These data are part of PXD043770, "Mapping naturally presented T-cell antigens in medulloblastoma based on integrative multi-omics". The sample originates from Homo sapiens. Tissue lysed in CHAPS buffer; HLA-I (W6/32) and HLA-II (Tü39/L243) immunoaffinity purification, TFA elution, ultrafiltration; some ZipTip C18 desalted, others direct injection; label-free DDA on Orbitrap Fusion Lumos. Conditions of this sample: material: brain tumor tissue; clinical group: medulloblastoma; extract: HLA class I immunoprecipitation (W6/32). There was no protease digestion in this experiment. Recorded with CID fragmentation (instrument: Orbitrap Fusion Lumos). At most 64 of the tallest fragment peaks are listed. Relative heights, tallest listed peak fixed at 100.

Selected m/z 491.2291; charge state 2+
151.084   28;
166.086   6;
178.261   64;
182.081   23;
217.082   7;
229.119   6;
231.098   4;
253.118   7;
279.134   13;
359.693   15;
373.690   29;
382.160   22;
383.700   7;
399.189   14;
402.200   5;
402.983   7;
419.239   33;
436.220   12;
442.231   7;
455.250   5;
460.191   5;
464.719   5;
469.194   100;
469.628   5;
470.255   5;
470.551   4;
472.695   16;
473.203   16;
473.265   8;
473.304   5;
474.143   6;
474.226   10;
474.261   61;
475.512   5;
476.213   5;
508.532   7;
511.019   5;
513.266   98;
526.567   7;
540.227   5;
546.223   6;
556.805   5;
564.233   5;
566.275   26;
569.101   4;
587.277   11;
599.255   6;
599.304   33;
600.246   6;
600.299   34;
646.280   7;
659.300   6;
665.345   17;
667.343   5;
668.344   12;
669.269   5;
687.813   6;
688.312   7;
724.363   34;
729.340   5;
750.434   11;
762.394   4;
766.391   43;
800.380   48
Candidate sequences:
1) ALQEASEAY (confident)
Chemical formula: C42H64N10O17
Calculated monoisotopic mass: 980.4451 Da
Precursor error: -1.5 ppm
Intensity explained: 34%
Backbone bonds with an ion: 6 of 8
Annotation: 182.081 = y1; 253.118 = y2; 382.160 = y3; 469.194 = y4; 540.227 = y5; 669.269 = y6; 442.231 = b4; 513.266 = b5; 600.299 = b6; 729.340 = b7; 800.380 = b8